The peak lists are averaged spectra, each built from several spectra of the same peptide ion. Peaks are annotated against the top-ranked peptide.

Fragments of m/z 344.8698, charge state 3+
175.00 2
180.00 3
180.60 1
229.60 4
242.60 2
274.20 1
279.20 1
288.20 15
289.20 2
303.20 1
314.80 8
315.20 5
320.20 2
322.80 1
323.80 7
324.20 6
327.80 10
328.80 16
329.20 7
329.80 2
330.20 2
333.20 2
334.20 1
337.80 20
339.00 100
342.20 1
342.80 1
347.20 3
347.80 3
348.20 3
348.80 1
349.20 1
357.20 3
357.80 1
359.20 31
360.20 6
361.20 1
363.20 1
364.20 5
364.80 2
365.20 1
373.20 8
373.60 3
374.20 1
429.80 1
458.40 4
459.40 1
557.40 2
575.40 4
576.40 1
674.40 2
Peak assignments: 359.20 = y3+, 458.40 = y4+, 347.80 = y6++, 575.40 = b5+, 288.20 = b5++, 337.80 = b6++, 328.80 = b6-H2O++, 360.20 = y3+ 13C, 459.40 = y4+ 13C, 576.40 = b5+ 13C
Assignment: E[Glu->pyro-Glu]VQHVVIAR [0.85]; alternatively YRPGTVALR [0.05]
PTMs: cyclisation to pyroglutamate on E1
Cleavages seen: 3 of 8

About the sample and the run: The biological material was derived from Danio rerio. Fragmentation technique: CID. Fragment m/z values are accurate only to about 0.5.